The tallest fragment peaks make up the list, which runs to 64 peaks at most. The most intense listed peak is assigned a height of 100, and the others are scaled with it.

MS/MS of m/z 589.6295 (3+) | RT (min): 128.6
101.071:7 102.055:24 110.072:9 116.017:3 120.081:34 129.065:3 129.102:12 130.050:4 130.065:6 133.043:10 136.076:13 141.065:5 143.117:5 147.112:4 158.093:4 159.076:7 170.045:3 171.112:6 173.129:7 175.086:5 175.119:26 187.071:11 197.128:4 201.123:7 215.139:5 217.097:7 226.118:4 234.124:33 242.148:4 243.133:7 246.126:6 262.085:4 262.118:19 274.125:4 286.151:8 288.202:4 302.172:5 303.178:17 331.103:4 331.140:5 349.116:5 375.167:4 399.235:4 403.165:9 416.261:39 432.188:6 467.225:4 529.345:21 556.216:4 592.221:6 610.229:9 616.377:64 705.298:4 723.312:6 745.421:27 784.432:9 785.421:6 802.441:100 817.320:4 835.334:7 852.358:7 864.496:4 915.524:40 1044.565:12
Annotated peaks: 802.441: y7+; 616.377: y5+; 915.524: y8+; 416.261: y3+; 120.081: immonium F; 234.124: a2+; 745.421: y6+; 175.119: y1+; 102.055: immonium E; 529.345: y4+; 262.118: b2+; 303.178: y2+; 1044.565: y9+; 187.071: int. GE; 133.043: immonium C(cam); 784.432: y7-H2O+; 403.165: int. C(+57.02)LE; 610.229: b5+; 286.151: y2-NH3+; 159.076: int. GE-CO; 173.129: int. SL-CO; 852.358: b7+; 243.133: int. LE; 201.123: int. SL; 101.071: immonium Q; 835.334: b7-NH3+; 171.112: int. LG; 432.188: b4-H2O+; 723.312: b6+; 592.221: b5-H2O+; 785.421: y7-NH3+; 143.117: int. LG-CO; 331.140: b3-H2O+; 215.139: int. LE-CO; 349.116: int. STC(+57.02); 262.085: int. TC(+57.02); 242.148: int. LQ; 158.093: y1-NH3+; 399.235: y3-NH3+; 375.167: int. TC(+57.02)L; 705.298: b6-H2O+
Interpretation: NFSTC(+57.02)LELGESLLQR [very strong, 99%]
Modifications: carbamidomethylation on C5; Precursor error: -0.1 ppm; Bonds covered: 11 of 14; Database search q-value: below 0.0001; Protein match: Spectrin beta chain, erythrocytic (Sptb, P15508); Location: 1949-1963; Protein's organism: Mus musculus; Observed mass: 1765.867 Da; Order taken from the database: N1-F2, S3-C5

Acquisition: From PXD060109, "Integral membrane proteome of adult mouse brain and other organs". Origin (species): Mus musculus. The sample: genotype: wild type; material: lung; extract: integral membrane fraction (carbonate-extracted); time: adult. Cleaved with trypsin.